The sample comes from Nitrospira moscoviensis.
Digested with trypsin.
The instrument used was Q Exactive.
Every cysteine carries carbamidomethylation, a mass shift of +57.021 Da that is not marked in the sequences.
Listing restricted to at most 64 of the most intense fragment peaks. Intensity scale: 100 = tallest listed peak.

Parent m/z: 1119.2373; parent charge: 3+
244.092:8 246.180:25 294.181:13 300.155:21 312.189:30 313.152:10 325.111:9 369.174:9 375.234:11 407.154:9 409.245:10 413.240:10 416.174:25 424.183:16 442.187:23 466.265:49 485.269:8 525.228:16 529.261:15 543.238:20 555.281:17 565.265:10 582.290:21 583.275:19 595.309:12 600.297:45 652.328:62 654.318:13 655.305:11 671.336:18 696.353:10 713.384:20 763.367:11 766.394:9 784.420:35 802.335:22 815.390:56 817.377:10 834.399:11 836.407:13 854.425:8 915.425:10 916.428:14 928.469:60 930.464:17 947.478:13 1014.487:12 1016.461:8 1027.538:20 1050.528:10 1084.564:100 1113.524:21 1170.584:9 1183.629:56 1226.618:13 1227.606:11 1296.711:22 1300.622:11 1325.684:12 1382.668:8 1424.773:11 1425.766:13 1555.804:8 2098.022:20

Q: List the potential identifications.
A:
* SNVDLAIAYPITPQSETMQLVGVLYGEGYVK (99%)

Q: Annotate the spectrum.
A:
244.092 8 GEG internal
246.180 25 y2
294.181 13 PIT-H2O internal
300.155 21 DLA internal
312.189 30 PIT internal
313.152 10 PQS internal
325.111 9 n/a
369.174 9 n/a
375.234 11 n/a
407.154 9 YGEG internal
409.245 10 y3
413.240 10 DLAI internal
416.174 25 b4
424.183 16 n/a
442.187 23 n/a
466.265 49 y4
485.269 8 n/a
525.228 16 n/a
529.261 15 b5
543.238 20 PQSET internal
555.281 17 n/a
565.265 10 n/a
582.290 21 b6-H2O
583.275 19 b6-NH3
595.309 12 y5
600.297 45 b6
652.328 62 y6
654.318 13 n/a
655.305 11 n/a
671.336 18 n/a
696.353 10 b7-NH3
713.384 20 b7
763.367 11 n/a
766.394 9 b8-H2O
784.420 35 b8
802.335 22 n/a
815.390 56 y7
817.377 10 n/a
834.399 11 n/a
836.407 13 n/a
854.425 8 n/a
915.425 10 n/a
916.428 14 n/a
928.469 60 y8
930.464 17 b9-NH3
947.478 13 b9
1014.487 12 n/a
1016.461 8 n/a
1027.538 20 y9
1050.528 10 n/a
1084.564 100 y10
1113.524 21 n/a
1170.584 9 n/a
1183.629 56 y11
1226.618 13 n/a
1227.606 11 n/a
1296.711 22 y12
1300.622 11 n/a
1325.684 12 n/a
1382.668 8 n/a
1424.773 11 y13
1425.766 13 y13 M+1
1555.804 8 y14
2098.022 20 y19